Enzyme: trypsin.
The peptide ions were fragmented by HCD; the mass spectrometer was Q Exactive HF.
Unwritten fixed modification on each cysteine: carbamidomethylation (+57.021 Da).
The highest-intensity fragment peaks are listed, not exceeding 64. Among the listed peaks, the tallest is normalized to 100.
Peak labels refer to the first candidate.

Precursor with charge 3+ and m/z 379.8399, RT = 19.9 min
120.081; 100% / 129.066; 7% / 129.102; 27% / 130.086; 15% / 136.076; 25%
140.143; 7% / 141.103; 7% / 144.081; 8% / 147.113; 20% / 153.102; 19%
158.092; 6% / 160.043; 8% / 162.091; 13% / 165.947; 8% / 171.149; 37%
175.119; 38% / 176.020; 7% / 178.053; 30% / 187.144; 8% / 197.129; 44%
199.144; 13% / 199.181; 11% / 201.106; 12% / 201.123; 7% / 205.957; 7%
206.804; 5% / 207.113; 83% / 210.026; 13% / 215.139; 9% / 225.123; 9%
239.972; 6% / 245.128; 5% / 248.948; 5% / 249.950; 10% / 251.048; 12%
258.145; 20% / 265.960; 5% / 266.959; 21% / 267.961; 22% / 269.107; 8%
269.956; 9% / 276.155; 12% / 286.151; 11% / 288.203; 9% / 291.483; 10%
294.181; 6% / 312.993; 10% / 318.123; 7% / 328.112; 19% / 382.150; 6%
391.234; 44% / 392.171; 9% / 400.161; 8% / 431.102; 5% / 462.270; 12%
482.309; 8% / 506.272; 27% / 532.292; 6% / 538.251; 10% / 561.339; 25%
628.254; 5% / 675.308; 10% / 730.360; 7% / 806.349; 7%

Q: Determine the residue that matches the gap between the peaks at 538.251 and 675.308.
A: Here the gap is 137.057, a match for histidine (H) with its residue mass of 137.059.

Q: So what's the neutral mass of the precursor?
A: Applying (m/z − 1.00728) × 3 yields 1136.498 Da.

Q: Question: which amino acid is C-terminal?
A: Lysine, K.

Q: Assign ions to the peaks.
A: immonium F = 120.081, y1-H2O = 129.102, y1-NH3 = 130.086, y1 = 147.113, a2 = 207.113, y2-H2O = 258.145, y2 = 276.155, int HFD = 400.161, y4 = 538.251, int PMHFD = 628.254, y5 = 675.308, y6 = 806.349

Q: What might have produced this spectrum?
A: SFPMHFDEK
Assignment confidence: almost certain, 99%

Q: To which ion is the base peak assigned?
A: The m/z 120.081 peak is immonium F, meaning the immonium ion of phenylalanine.

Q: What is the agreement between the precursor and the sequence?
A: Since the calculated m/z is 379.8393, the error works out to +1.6 ppm.

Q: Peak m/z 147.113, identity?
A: The signal at m/z 147.113 is annotated y1: the last residue (K), charge 1+.

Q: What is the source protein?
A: ERO1-like protein beta (ERO1B, Q86YB8), residues 352 to 360.